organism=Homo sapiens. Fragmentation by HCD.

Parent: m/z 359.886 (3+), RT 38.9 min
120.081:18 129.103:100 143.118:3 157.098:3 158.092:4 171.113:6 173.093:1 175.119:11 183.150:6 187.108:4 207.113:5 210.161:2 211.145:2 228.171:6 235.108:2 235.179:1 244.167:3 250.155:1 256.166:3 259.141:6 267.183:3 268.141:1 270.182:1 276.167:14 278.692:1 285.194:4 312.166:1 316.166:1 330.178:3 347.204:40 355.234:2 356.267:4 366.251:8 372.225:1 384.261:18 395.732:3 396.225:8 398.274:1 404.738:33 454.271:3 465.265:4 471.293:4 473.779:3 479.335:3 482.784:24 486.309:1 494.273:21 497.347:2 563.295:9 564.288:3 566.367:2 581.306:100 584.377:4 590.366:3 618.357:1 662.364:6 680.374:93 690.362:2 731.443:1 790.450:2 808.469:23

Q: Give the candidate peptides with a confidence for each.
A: (carb)-IIKVSFATR (confidence 99%)

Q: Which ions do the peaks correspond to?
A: 120.08 is F immonium, 129.10 is a1, 157.10 is b1, 158.09 is y1-NH3, 173.09 is AT internal, 175.12 is y1, 187.11 is VS internal, 207.11 is SF-CO internal, 228.17 is KV internal, 235.11 is SF internal, 259.14 is y2-NH3, 270.18 is b2, 276.17 is y2, 330.18 is y3-NH3, 347.20 is y3, 395.73 is y7-H2O²⁺, 396.23 is y7-NH3²⁺, 398.27 is b3, 404.74 is y7²⁺, 479.34 is b4-H2O, 494.27 is y4, 497.35 is b4, 563.30 is y5-H2O, 566.37 is b5-H2O, 581.31 is y5, 584.38 is b5, 662.36 is y6-H2O, 680.37 is y6, 731.44 is b6, 808.47 is y7